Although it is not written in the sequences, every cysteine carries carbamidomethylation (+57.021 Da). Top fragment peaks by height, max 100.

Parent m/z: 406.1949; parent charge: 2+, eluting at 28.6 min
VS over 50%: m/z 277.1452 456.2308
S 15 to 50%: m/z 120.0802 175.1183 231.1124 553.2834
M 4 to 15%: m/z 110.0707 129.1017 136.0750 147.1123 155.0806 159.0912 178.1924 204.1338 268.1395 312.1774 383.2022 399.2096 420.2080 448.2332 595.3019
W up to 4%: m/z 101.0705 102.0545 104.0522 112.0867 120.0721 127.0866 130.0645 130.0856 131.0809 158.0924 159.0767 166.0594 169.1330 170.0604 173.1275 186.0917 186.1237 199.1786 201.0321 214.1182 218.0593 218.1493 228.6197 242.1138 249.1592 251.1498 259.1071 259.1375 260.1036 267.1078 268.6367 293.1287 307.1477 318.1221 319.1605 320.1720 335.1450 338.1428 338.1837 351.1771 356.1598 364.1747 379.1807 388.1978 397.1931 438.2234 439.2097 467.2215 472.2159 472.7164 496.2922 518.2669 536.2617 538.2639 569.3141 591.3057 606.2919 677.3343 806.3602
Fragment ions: {"Q immonium": 101.0705, "H immonium": 110.0707, "R-NH3 immonium": 112.0867, "F immonium": 120.0802, "internal PG-CO": 127.0866, "internal PG": 155.0806, "y1-NH3": 158.0924, "y1": 175.1183, "y4²⁺": 228.6197, "a2": 231.1124, "internal PGS": 242.1138, "b2": 259.1071, "y5-H2O²⁺": 268.1395, "y5²⁺": 277.1452, "y2": 312.1774, "b3": 356.1598, "prec-H2O²⁺": 397.1931, "y3": 399.2096, "y4-H2O": 438.2234, "y4": 456.2308, "y5-NH3": 536.2617, "y5": 553.2834}
Top candidate: (pyro)-QFPGSHR
Confidence: 99%
Other candidates: -
PTMs: cyclisation to pyroglutamate on the N-terminus; Formula: C36H50N12O10; Precursor error: -2.5 ppm; Explained intensity: 66%; Bond coverage: 5 of 6; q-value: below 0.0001; Residues the ladder does not order: Q1-F2

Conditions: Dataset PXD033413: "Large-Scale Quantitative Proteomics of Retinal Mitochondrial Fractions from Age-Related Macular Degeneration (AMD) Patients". The sample under study is from Homo sapiens. Sample conditions: material: retinal pigment epithelium, organelle-enriched fraction; clinical group: no AMD (Minnesota Grading System stage 1). Digest: trypsin. The mass spectrometer was Orbitrap Fusion Lumos.